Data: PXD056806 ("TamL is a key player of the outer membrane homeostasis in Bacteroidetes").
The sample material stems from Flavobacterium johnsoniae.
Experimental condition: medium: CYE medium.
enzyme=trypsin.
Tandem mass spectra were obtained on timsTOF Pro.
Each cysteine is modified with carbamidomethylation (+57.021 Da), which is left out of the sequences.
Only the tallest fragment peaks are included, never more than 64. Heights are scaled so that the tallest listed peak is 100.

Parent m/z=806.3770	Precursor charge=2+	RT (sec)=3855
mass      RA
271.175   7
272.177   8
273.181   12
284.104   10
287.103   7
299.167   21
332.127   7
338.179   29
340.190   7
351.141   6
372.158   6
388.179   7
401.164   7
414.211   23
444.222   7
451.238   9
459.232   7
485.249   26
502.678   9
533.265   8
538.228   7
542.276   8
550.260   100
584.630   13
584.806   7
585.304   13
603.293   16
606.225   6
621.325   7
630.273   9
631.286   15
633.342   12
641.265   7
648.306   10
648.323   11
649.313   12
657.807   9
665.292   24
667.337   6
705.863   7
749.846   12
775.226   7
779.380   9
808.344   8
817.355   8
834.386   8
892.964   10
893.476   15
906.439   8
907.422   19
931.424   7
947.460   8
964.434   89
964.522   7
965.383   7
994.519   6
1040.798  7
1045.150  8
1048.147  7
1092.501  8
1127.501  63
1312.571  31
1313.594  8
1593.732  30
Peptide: LWNAYGEIDPDYR
Conf.: 99%
PTMs: none | Molecular formula: C74H102N18O23 | Precursor error: +1.8 ppm | Explained intensity: 52% | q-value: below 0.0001 | Protein: Peptidoglycan-binding LysM (Fjoh_4527, A5FB92) | Protein positions: 46-58 | Taxon: Flavobacterium johnsoniae | Observed mass: 1610.739 Da | Order taken from the database: P10-D11, Y12-R13
Fragment matches: 272.177 a2 | 338.179 y2 | 414.211 b3 | 485.249 b4 | 550.260 y4 | 631.286 b5-NH3 | 648.306 b5 | 665.292 y5 | 749.846 y12(2+) | 817.355 b7-NH3 | 834.386 b7 | 907.422 y7 | 947.460 b8 | 964.434 y8 | 1127.501 y9 | 1312.571 y11